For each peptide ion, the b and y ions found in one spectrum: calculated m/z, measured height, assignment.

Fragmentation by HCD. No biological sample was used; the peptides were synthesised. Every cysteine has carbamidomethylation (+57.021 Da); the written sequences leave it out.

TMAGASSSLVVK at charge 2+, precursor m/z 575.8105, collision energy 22
• 147.113 4.0 <y1>
• 233.095 45.0 <b2>
• 246.181 3.0 <y2>
• 304.133 15.0 <b3>
• 345.250 1.0 <y3>
• 361.154 4.0 <b4>
• 432.191 6.0 <b5>
• 459.766 10.0 <y10++>
• 519.223 1.0 <b6>
• 525.287 6.0 <y11++>
• 632.398 7.0 <y6>
• 719.430 24.0 <y7>
• 790.467 8.0 <y8>
• 847.488 34.0 <y9>
• 905.440 1.0 <b10>
• 918.525 100.0 <y10>
• 1004.508 1.0 <b11>

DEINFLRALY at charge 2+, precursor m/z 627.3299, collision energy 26
• 182.081 44.0 <y1>
• 245.077 88.0 <b2>
• 295.165 10.0 <y2>
• 358.161 21.0 <b3>
• 366.202 3.0 <y3>
• 444.732 36.0 <b7++>
• 448.753 1.0 <y7++>
• 472.204 11.0 <b4>
• 480.251 40.0 <b8++>
• 505.295 14.0 <y8++>
• 522.303 28.0 <y4>
• 536.793 5.0 <b9++>
• 619.272 14.0 <b5>
• 635.388 41.0 <y5>
• 732.356 3.0 <b6>
• 782.456 41.0 <y6>
• 888.457 15.0 <b7>
• 896.499 100.0 <y7>
• 959.495 62.0 <b8>
• 1009.583 27.0 <y8>
• 1072.579 44.0 <b9>

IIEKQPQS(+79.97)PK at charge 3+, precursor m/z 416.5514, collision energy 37
• 147.113 17.0 <y1>
• 227.175 9.0 <b2>
• 244.166 90.0 <y2>
• 318.641 3.0 <y5++>
• 411.164 18.0 <y3>
• 446.718 5.0 <y7++>
• 636.275 100.0 <y5>
• 892.429 7.0 <y7>

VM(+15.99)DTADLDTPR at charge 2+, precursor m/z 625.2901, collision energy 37
• 175.119 14.0 <y1>
• 247.111 26.0 <b2>
• 272.172 26.0 <y2>
• 362.138 14.0 <b3>
• 373.219 66.0 <y3>
• 463.186 4.0 <b4>
• 488.246 21.0 <y4>
• 575.756 2.0 <y10++>
• 601.330 58.0 <y5>
• 649.250 2.0 <b6>
• 716.357 42.0 <y6>
• 787.394 52.0 <y7>
• 888.442 53.0 <y8>
• 1003.469 100.0 <y9>
• 1150.505 5.0 <y10>

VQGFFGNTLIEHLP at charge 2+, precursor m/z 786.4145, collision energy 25
• 116.071 7.0 <y1>
• 228.134 100.0 <b2>
• 229.155 7.0 <y2>
• 285.156 38.0 <b3>
• 366.214 10.0 <y3>
• 432.224 29.0 <b4>
• 495.256 18.0 <y4>
• 570.806 4.0 <y10++>
• 579.293 11.0 <b5>
• 608.340 18.0 <y5>
• 636.314 2.0 <b6>
• 644.340 3.0 <y11++>
• 672.341 43.0 <b12++>
• 672.851 29.0 <y12++>
• 721.424 6.0 <y6>
• 728.883 66.0 <b13++>
• 736.880 20.0 <y13++>
• 750.357 3.0 <b7>
• 822.472 11.0 <y7>
• 851.405 3.0 <b8>
• 936.515 8.0 <y8>
• 964.489 6.0 <b9>
• 993.536 44.0 <y9>
• 1077.573 4.0 <b10>
• 1140.605 48.0 <y10>
• 1206.615 3.0 <b11>
• 1287.673 9.0 <y11>
• 1343.674 4.0 <b12>
• 1344.695 75.0 <y12>

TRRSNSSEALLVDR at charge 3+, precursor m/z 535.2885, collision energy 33
• 175.119 90.0 <y1>
• 207.632 5.0 <b3++>
• 251.148 4.0 <b4++>
• 251.653 3.0 <y4++>
• 290.146 6.0 <y2>
• 308.170 5.0 <b5++>
• 351.686 5.0 <b6++>
• 389.214 25.0 <y3>
• 395.202 4.0 <b7++>
• 459.723 29.0 <b8++>
• 495.242 18.0 <b9++>
• 502.298 43.0 <y4>
• 551.784 39.0 <b10++>
• 552.288 16.0 <y10++>
• 608.326 43.0 <b11++>
• 615.382 25.0 <y5>
• 657.860 17.0 <b12++>
• 673.855 6.0 <y12++>
• 686.420 29.0 <y6>
• 715.373 100.0 <b13++>
• 815.462 9.0 <y7>
• 902.494 6.0 <y8>
• 989.526 3.0 <y9>
• 1103.569 2.0 <y10>
• 1190.601 2.0 <y11>

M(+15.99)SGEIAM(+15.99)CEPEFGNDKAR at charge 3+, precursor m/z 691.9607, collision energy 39
• 175.119 28.0 <y1>
• 235.075 22.0 <b2>
• 246.156 9.0 <y2>
• 292.096 9.0 <b3>
• 330.675 3.0 <y6++>
• 374.251 43.0 <y3>
• 404.209 5.0 <y7++>
• 421.139 16.0 <b4>
• 489.278 8.0 <y4>
• 517.257 9.0 <y9++>
• 534.223 7.0 <b5>
• 603.321 5.0 <y5>
• 605.260 12.0 <b6>
• 660.342 36.0 <y6>
• 752.295 3.0 <b7>
• 807.411 45.0 <y7>
• 827.372 1.0 <y14++>
• 936.453 16.0 <y8>
• 1033.506 100.0 <y9>
• 1162.549 8.0 <y10>
• 1322.579 10.0 <y11>

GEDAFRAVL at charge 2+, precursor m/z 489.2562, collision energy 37
• 132.102 24.0 <y1>
• 187.071 57.0 <b2>
• 231.170 3.0 <y2>
• 302.098 25.0 <b3>
• 373.135 2.0 <b4>
• 458.309 14.0 <y4>
• 605.377 46.0 <y5>
• 676.305 22.0 <b6>
• 676.414 54.0 <y6>
• 747.342 21.0 <b7>
• 791.441 100.0 <y7>
• 846.410 4.0 <b8>

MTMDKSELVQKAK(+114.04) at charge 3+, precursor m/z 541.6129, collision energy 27
• 233.095 29.0 <b2>
• 261.156 28.0 <y1>
• 332.193 14.0 <y2>
• 344.211 4.0 <y5++>
• 460.288 18.0 <y3>
• 468.712 10.0 <b8++>
• 572.838 8.0 <y9++>
• 588.346 44.0 <y4>
• 630.351 16.0 <y10++>
• 681.841 5.0 <b12++>
• 687.415 24.0 <y5>
• 695.872 84.0 <y11++>
• 746.395 100.0 <y12++>
• 823.332 19.0 <b7>
• 936.417 31.0 <b8>
• 1016.573 10.0 <y8>

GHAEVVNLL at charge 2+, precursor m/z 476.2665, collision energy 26
• 132.102 21.0 <y1>
• 195.088 4.0 <b2>
• 245.186 16.0 <y2>
• 266.125 3.0 <b3>
• 297.156 11.0 <b6++>
• 354.177 11.0 <b7++>
• 359.229 2.0 <y3>
• 395.167 9.0 <b4>
• 410.719 5.0 <b8++>
• 494.236 39.0 <b5>
• 593.304 33.0 <b6>
• 707.347 100.0 <b7>
• 820.431 25.0 <b8>

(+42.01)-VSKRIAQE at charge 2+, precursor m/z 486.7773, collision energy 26
• 148.060 21.0 <y1>
• 229.118 6.0 <b2>
• 276.119 19.0 <y2>
• 347.156 6.0 <y3>
• 349.221 3.0 <b6++>
• 372.722 11.0 <y6++>
• 413.251 33.0 <b7++>
• 416.238 100.0 <y7++>
• 460.240 5.0 <y4>
• 513.314 14.0 <b4>
• 616.341 22.0 <y5>
• 626.398 13.0 <b5>
• 697.436 35.0 <b6>
• 744.436 10.0 <y6>
• 825.494 12.0 <b7>
• 831.468 59.0 <y7>

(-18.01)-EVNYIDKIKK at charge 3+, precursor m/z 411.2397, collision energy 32
• 147.113 87.0 <y1>
• 194.650 2.0 <y3++>
• 211.108 63.0 <b2>
• 258.697 17.0 <y4++>
• 275.208 65.0 <y2>
• 316.211 37.0 <y5++>
• 325.151 85.0 <b3>
• 372.753 69.0 <y6++>
• 388.292 41.0 <y3>
• 454.284 88.0 <y7++>
• 488.214 9.0 <b4>
• 511.306 51.0 <y8++>
• 516.387 35.0 <y4>
• 560.840 1.0 <y9++>
• 631.414 100.0 <y5>
• 744.498 59.0 <y6>
• 907.561 9.0 <y7>

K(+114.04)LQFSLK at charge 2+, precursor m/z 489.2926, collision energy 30
• 147.113 58.0 <y1>
• 260.197 21.0 <y2>
• 347.229 33.0 <y3>
• 356.229 19.0 <b2>
• 484.288 21.0 <b3>
• 494.297 54.0 <y4>
• 622.356 100.0 <y5>
• 631.356 9.0 <b4>
• 718.388 11.0 <b5>
• 735.440 57.0 <y6>
• 831.472 10.0 <b6>